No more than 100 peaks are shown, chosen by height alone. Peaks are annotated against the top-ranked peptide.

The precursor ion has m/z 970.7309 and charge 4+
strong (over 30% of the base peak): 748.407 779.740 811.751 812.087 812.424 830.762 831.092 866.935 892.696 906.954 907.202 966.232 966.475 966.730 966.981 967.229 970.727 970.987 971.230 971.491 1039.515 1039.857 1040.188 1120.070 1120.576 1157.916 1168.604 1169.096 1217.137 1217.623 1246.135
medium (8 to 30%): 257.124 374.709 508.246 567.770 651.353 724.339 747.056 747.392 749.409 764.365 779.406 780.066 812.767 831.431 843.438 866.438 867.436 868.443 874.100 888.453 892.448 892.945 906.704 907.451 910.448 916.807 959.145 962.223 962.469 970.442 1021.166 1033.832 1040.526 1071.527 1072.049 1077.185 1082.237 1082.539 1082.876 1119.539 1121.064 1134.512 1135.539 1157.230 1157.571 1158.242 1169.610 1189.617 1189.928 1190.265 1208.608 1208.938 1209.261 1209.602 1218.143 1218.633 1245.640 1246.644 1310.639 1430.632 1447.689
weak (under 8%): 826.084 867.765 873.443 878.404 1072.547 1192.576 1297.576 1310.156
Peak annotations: 651.353 y6, 748.407 y7 +P, 374.709 y7^2+, 866.438 y17^2+, 1071.527 y21^2+, 1120.070 y22^2+ +P, 747.056 y22^3+, 1168.604 y23^2+ +P, 779.406 y23^3+, 1217.137 y24^2+ +P, 811.751 y24^3+, 1245.640 y25^2+ +G, 830.762 y25^3+, 873.443 y26^3+ +Q, 1039.515 y31^3+, 1157.230 y34^3+ +PQQ, 1189.617 y35^3+ +P, 892.448 y35^4+, 1208.608 y36^3+ +G, 906.704 y36^4+, 257.124 b2 +QQ, 508.246 b5 +GPP, 764.365 b7 +QQ, 878.404 b9 +GG, 1134.512 b11 +QQ, 1447.689 b14 +QQG, 1077.185 b32^3+, 1430.632 b14-17, 966.232 parent-18^4+, 966.475 parent-17^4+, 970.727 parent^4+, 747.392 y22^3+ isotope, 749.409 y7 isotope, 779.740 y23^3+ isotope, 812.087 y24^3+ isotope, 812.424 y24^3+ 2nd isotope, 831.092 y25^3+ isotope, 831.431 y25^3+ 2nd isotope, 866.935 y17^2+ isotope, 867.436 y17^2+ 2nd isotope, 906.954 y36^4+ isotope, 907.202 y36^4+ 2nd isotope, 907.451 y36^4+ 3rd isotope, 966.730 parent-17^4+ isotope, 966.981 parent-17^4+ 2nd isotope, 967.229 parent-17^4+ 3rd isotope, 1039.857 y31^3+ isotope, 1040.188 y31^3+ 2nd isotope, 1040.526 y31^3+ 3rd isotope, 1120.576 y22^2+ isotope, 1157.571 y34^3+ isotope, 1169.096 y23^2+ isotope, 1208.938 y36^3+ isotope, 1246.135 y25^2+ isotope, 1246.644 y25^2+ 2nd isotope
Candidate sequences:
1. QQGPPQQGGQQQQGPPPPQGKPQGPPQQGGHPPPPQGR [high]
Elemental formula: C166H255N57O52
Source protein: Salivary acidic proline-rich phosphoprotein 1/2 (PRH1, P02810)
Position in protein: 70-107
Order not fixed by the main ion series: P18-K21, P22-H31, P33-R38

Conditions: The sample is from Homo sapiens. Spectra were acquired by HCD fragmentation.